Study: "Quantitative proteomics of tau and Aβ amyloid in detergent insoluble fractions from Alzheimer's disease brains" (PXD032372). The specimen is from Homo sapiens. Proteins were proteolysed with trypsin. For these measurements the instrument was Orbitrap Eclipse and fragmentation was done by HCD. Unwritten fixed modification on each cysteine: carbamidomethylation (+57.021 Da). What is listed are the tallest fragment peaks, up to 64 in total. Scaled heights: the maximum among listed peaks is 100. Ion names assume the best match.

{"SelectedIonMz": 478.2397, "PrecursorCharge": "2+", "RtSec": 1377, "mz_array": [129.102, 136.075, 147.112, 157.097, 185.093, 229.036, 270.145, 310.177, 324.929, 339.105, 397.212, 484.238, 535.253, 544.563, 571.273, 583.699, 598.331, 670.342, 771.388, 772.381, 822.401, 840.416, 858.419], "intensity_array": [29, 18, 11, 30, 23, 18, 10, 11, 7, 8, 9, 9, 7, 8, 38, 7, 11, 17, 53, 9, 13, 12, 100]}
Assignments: 147.112 y1 | 310.177 y2 | 397.212 y3 | 484.238 y4 | 571.273 y5 | 670.342 y6 | 771.388 y7 | 858.419 y8 | 185.093 b2 | 129.102 y1-H2O | 840.416 y8-H2O | 157.097 a2 | 136.075 Y immonium
Sequence: PSTVSSSYK
Confidence: 99%
PTMs: none
Elemental formula: C41H66N10O16
Monoisotopic mass: 954.4658 Da
Mass error: -1.0 ppm
Share of listed intensity explained: 79%
Species: Homo sapiens
Observed mass: 954.465 Da
Peptide ends: one end was not made by the enzyme
Order not fixed by the main ion series: none